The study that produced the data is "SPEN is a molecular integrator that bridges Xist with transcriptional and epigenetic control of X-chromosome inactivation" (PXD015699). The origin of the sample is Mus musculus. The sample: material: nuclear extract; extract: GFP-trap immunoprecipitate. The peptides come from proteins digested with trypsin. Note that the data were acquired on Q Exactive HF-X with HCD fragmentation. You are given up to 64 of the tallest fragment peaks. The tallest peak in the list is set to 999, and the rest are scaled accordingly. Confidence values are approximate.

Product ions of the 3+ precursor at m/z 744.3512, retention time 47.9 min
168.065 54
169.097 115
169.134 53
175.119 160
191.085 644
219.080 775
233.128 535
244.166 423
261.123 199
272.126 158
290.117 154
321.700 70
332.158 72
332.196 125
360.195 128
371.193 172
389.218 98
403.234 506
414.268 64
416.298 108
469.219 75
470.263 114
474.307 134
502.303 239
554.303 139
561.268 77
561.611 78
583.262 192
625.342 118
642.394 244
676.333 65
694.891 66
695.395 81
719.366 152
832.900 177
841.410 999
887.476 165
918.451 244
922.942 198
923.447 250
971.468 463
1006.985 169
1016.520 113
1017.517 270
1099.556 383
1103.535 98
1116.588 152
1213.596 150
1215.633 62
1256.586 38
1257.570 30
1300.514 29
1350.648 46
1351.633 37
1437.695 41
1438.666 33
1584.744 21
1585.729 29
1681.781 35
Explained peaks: 416.30 = y3 | 642.39 = y5 | 321.70 = y5(2+) | 887.48 = y7 | 1099.56 = y9 | 1213.60 = y10 | 1350.65 = y11 | 1437.70 = y12 | 841.41 = y14(2+) | 922.94 = y15(2+) | 971.47 = y16(2+) | 1006.99 = y17(2+) | 219.08 = b2 | 290.12 = b3 | 832.90 = y14-17(2+) | 191.09 = a2 | 169.10 = int(AP) | 233.13 = int(PY-28) | 261.12 = int(PY) | 332.16 = int(APY) | 469.22 = int(PFSH) | 583.26 = int(PFSHN) | 923.45 = y15(2+)+i
Sequence: SMAPYPFSHNPDMNPELRK
Conf.: almost certain, 99%
Next best: none
Mods: none; Formula: C98H147N27O29S2; Precursor mass error: +0.8 ppm; Protein: Mitotic deacetylase associated SANT domain protein (Mideas, E9Q2I4); Position in protein: 300-318; Protein's organism: Mus musculus
Looks chimeric with: AAEVVVYEAPQPGR [z=2] - 175.12 = y1 | 272.13 = b3 | 371.19 = b4 | 470.26 = b5 | 554.30 = y5 | 625.34 = y6 | 1016.52 = y9